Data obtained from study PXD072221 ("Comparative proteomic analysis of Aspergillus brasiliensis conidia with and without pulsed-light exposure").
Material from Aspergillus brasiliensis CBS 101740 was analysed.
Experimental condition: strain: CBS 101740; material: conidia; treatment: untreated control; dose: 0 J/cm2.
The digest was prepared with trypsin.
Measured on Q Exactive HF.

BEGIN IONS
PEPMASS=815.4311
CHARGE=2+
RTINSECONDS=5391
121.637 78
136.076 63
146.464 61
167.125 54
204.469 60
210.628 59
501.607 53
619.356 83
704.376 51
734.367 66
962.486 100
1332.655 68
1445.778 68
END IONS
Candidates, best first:
* SPIQELLDDLFPSR (prob. 90%)
Elemental formula: C73H116N18O24 | Error: +4.1 ppm | Share of listed intensity explained: 37% | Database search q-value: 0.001 | Neutral mass: 1628.848 Da | Residues the ladder does not order: S1-P2, Q4-L6, L7-D9, L10-R14
Identified fragments: 619.356 = y5; 962.486 = y8; 1332.655 = y11; 1445.778 = y12